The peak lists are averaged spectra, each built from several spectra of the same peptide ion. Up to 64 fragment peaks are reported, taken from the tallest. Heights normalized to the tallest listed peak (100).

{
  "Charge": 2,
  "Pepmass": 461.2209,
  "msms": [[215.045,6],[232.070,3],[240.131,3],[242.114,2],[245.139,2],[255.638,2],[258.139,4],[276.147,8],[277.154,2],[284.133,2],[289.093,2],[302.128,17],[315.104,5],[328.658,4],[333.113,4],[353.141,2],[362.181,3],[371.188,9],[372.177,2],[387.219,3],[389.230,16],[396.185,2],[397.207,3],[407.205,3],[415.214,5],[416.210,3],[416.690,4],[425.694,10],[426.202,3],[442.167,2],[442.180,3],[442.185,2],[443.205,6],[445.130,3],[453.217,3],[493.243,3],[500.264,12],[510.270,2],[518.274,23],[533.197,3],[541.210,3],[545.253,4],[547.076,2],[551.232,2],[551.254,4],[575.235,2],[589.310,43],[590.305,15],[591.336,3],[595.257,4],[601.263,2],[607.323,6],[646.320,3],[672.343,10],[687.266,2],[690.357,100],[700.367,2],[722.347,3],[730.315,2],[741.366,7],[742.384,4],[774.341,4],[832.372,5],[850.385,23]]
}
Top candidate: AC[Carbamidomethyl]TAEIEK [very strong]
Elemental formula: C37H64N10O15S; Theoretical neutral mass: 920.4273 Da; Stretches of unproven order: E7-K8
What each peak is: 276.147: y2; 389.230: y3; 518.274: y4; 589.310: y5; 690.357: y6; 850.385: y7; 425.694: y7^2; 232.070: b2; 333.113: b3; 533.197: b5; 258.139: y2-H2O; 500.264: y4-H2O; 672.343: y6-H2O; 832.372: y7-H2O; 416.690: y7-H2O^2; 315.104: b3-H2O; 302.128: internal TAE; 415.214: internal TAEI; 443.205: internal AEIE; 277.154: y2+i; 426.202: y7^2+i; 590.305: y5+i

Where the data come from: The biological source of the sample is Zea mays. Fragmented using CID.